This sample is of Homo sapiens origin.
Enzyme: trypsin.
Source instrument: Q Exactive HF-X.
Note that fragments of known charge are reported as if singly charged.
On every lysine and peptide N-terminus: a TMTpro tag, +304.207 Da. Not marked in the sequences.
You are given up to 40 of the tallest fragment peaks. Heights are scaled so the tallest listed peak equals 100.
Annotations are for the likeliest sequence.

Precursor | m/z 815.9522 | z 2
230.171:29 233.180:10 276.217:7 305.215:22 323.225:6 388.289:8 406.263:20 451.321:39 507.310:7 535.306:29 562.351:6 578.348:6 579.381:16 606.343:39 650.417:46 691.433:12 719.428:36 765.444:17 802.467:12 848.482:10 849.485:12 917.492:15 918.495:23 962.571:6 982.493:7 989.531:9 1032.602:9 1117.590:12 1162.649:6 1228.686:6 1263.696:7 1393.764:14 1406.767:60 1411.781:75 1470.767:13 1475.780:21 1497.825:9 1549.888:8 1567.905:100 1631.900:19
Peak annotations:
305.215 → cleaved tag
406.263 → b1
451.321 → y1
507.310 → a2
535.306 → b2
562.351 → y2-NH3
578.348 → a3
579.381 → y2
606.343 → b3
650.417 → y3
691.433 → a4
719.428 → b4
765.444 → y4
802.467 → b5-CH4SO
848.482 → y5-CH4SO
917.492 → b6-CH4SO
1032.602 → y7-CH4SO
Best candidate: TEALM[Oxidation]DAQK
Confidence: near certain
Modifications: oxidation on M5
Formula: C57[13C]14H121N13[15N]4O23S
Precursor error: +0.3 ppm
Bond coverage: 8 of 8
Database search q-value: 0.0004
Protein match: Laminin subunit beta-2 (LAMB2, P55268)
Position in protein: 1368-1376
Taxon: Homo sapiens
Residues whose order the peaks leave open: none